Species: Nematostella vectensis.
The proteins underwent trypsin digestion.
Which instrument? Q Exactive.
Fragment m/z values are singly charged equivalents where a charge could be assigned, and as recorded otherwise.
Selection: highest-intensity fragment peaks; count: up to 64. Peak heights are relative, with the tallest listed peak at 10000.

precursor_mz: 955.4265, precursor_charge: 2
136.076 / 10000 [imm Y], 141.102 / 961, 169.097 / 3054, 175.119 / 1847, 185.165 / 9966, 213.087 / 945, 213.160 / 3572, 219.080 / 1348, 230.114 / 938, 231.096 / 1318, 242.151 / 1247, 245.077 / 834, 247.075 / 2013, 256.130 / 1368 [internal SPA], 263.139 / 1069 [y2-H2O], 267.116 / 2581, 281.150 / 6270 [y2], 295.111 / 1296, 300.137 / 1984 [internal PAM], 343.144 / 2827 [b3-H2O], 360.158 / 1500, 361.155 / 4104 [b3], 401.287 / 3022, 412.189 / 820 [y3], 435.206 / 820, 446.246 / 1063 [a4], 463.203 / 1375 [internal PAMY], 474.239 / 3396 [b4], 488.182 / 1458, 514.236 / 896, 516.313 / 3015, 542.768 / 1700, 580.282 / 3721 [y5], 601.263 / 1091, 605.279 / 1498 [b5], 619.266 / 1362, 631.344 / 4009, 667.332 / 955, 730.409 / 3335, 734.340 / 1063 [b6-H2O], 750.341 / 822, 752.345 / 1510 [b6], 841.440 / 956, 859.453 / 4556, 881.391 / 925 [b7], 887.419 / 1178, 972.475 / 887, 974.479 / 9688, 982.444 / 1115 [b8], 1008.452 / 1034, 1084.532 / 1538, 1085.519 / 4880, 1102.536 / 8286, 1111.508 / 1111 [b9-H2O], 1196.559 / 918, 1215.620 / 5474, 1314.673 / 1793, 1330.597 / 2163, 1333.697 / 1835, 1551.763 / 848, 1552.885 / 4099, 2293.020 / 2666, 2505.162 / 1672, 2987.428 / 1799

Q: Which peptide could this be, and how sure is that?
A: MTQIMFETFNSPAMYV (prob. 99%)

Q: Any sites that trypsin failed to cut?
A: Zero missed sites.

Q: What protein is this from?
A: Uncharacterized protein (NEMVEDRAFT_v1g188243, A7SCN8), residues 120 to 135 (shared; other genes: 7).

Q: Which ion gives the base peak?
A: For m/z 136.076, the assignment is imm Y: the immonium ion of tyrosine.

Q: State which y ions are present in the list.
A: y2, y3 and y5.